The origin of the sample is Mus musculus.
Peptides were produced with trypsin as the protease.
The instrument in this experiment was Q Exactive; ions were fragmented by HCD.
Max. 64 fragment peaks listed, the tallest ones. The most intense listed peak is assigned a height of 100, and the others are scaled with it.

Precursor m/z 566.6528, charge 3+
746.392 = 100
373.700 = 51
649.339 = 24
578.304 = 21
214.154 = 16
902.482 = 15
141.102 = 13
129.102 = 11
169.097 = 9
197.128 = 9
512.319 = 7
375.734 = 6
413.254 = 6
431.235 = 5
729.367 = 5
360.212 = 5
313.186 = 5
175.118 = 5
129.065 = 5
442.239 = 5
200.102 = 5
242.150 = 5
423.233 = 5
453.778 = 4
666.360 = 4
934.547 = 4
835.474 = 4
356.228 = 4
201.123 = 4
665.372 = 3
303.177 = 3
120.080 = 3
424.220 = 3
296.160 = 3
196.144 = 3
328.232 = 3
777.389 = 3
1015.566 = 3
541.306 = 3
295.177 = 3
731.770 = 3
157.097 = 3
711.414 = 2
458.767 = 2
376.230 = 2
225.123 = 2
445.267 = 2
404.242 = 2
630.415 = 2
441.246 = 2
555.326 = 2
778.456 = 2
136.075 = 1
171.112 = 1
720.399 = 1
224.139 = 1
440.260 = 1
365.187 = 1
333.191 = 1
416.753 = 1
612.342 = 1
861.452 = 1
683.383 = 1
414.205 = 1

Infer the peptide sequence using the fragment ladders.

The 3+ precursor at m/z 566.6528 corresponds to a neutral mass of 1696.937 Da.

Reading the y ions from the C-terminus, with water plus a proton (19.018) as the start:
y1 175.118: +156.100 = R
y2 303.177: +128.059 = Q
y3 431.235: +128.058 = Q
y4 578.304: +147.069 = F
y5 649.339: +71.035 = A
y6 746.392: +97.053 = P
y 902.482: +156.090 = a mass that would fit R, or G + V
y 1015.566: +113.084 = L/I
Difference between MH+ and the last y ion: 682.38 = a gap of unknown composition

b ladder, starting at 1.007 for a proton, read from the N-terminus:
b2 242.150: +241.143 = a mass that would fit L/I + Q
b3 313.186: +71.036 = A
b4 441.246: +128.060 = Q
b 683.383: +242.137 = a mass that would fit E + L/I, or K + N

Putting the steps together: [241.143 Da]AQ[242.137 Da]L[156.090 Da]PAFQQR. This is not a full sequence. L = Leu or Ile.

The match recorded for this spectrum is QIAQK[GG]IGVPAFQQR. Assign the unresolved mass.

241.143 = QI (calculated 241.143)
242.137 = K[GG] (calculated 242.138)
156.090 = GV (calculated 156.090)
Its calculated mass is 1696.937 Da, and the precursor gives 1696.937.

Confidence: 0.99
Ions assigned: 120.080 is Imm-F; 129.102 is internal GV-28; 141.102 is internal PA-28; 157.097 is internal GV; 169.097 is internal PA; 171.112 is internal IG; 175.118 is y1; 197.128 is internal VP; 200.102 is internal AQ; 214.154 is a2; 224.139 is b2-18; 225.123 is b2-17; 242.150 is b2; 295.177 is b3-18; 296.160 is b3-17; 303.177 is y2; 313.186 is b3; 328.232 is internal K[GG]I-28; 333.191 is b5-18(2+); 356.228 is internal K[GG]I; 365.187 is y6-17(2+); 373.700 is y6(2+); 414.205 is y3-17; 423.233 is y7(2+); 424.220 is b4-17; 431.235 is y3; 441.246 is b4; 442.239 is internal AQK[GG]; 512.319 is internal K[GG]IGV; 541.306 is internal QK[GG]IG; 555.326 is internal IAQK[GG]; 578.304 is y4; 649.339 is y5; 665.372 is b5-18; 666.360 is b5-17; 683.383 is b5; 729.367 is y6-17; 746.392 is y6; 778.456 is b6-18; 835.474 is b7-18; 902.482 is y8; 934.547 is b8-18; 1015.566 is y9